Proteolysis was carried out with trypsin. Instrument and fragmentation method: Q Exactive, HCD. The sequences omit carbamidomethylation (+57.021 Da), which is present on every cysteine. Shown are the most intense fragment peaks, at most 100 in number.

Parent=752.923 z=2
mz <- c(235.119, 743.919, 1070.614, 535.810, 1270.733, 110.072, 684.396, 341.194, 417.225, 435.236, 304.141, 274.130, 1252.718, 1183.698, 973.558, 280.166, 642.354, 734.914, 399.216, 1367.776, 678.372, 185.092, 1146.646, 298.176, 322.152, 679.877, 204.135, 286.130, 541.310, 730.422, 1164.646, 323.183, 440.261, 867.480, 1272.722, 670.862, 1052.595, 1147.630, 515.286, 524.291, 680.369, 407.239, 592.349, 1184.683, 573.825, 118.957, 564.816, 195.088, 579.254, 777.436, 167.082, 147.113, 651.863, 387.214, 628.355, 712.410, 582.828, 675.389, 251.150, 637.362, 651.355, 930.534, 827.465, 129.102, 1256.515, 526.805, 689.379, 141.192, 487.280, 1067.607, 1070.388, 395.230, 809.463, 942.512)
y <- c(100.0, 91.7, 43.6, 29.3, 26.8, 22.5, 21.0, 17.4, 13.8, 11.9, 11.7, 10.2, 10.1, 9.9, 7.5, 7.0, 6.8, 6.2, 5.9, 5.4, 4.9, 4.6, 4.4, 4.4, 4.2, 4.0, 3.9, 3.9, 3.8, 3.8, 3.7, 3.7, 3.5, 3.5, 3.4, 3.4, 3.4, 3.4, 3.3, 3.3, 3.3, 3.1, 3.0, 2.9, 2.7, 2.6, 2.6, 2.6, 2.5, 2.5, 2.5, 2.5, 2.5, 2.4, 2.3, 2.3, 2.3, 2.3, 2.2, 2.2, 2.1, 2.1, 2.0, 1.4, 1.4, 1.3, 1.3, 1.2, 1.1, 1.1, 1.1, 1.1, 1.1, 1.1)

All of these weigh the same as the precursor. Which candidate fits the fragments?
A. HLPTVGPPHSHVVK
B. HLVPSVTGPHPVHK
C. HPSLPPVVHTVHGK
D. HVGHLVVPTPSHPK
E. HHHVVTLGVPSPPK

C fits best. Matched b and y ions per candidate: 5 for A, 5 for B, 23 for C, 4 for D and 7 for E.

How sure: near certain, 99%
Assigned peaks:
  110.072 immonium H
  129.102 y1-H2O
  147.113 y1
  167.082 int. PS-H2O
  185.092 int. PS
  195.088 int. HG
  204.135 y2
  235.119 b2
  280.166 int. PSL-H2O
  298.176 int. PSL
  304.141 b3-H2O
  322.152 b3
  323.183 y3-H2O
  341.194 y3
  395.230 int. PSLP
  407.239 a4
  417.225 b4-H2O
  435.236 b4
  440.261 y4
  487.280 y9^2
  524.291 y5-NH3
  526.805 y10-H2O^2
  535.810 y10^2
  541.310 y5
  573.825 b11-H2O^2
  582.828 b11^2
  592.349 y11^2
  642.354 b12-H2O^2
  651.355 b12^2
  670.862 b13-H2O^2
  675.389 y13-H2O^2
  678.372 y6
  679.877 b13^2
  684.396 y13^2
  743.919 parent-H2O^2
  777.436 y7
  809.463 b8-H2O
  973.558 y9
  1052.595 y10-H2O
  1070.614 y10
  1146.646 b11-H2O
  1164.646 b11
  1183.698 y11
  1252.718 y12-H2O
  1270.733 y12
  1367.776 y13